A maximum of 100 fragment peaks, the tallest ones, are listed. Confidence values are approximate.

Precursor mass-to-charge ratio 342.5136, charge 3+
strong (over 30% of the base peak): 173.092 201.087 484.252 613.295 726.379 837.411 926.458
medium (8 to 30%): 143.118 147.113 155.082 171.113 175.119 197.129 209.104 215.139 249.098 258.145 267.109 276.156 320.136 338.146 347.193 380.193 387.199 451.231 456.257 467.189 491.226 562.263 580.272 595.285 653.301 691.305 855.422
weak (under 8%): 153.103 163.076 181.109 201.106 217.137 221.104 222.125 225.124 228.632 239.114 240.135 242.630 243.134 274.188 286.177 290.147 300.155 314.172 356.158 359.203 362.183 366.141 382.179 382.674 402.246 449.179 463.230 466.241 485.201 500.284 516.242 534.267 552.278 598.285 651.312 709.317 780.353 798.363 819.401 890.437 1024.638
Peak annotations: 726.38 is y6+; 837.41 is y7-H2O+; 613.30 is y5+; 173.09 is int AE-CO; 201.09 is int AE; 484.25 is y4+; 926.46 is y8+; 143.12 is a2+; 215.14 is int EI-CO; 347.19 is y3+; 595.29 is y5-H2O+; 147.11 is y1+; 338.15 is int EHA; 855.42 is y7+; 380.19 is int IEH; 209.10 is int HA; 267.11 is int EH; 171.11 is b2+; 249.10 is int EH-H2O; 320.14 is int EHA-H2O; 451.23 is int IEHA; 276.16 is y2+; 467.19 is int EHAE; 258.15 is y2-H2O+; 243.13 is int EI; 153.10 is b2-H2O+; 466.24 is y4-H2O+; 181.11 is int HA-CO; 242.63 is y4++; 314.17 is int AEI; 362.18 is int IEH-H2O; 225.12 is int EI-H2O; 300.16 is b3+; 239.11 is int EH-CO
Best candidate: VAEIEHAEK
Confidence: very high, 99%
Chemical formula: C44H72N12O16
Calculated mass: 1024.5189 Da
Cleavages seen: 8 of 8
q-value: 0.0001
Taxon: Mus musculus
Observed mass: 1024.519 Da

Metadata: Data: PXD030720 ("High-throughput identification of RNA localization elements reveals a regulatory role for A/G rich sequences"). Source organism: Mus musculus. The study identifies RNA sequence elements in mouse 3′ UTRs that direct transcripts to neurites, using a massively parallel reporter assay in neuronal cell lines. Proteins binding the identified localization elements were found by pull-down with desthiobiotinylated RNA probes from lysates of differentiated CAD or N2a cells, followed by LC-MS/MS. The sample: material: RNA pull-down eluate from differentiated neuronal cell lysate; extract: desthiobiotinylated RNA affinity purification. Protease: trypsin. Instrument for these spectra: Q Exactive HF. These are deconvoluted peaks, so an ion of higher charge, the precursor included, can appear at its 1+ m/z.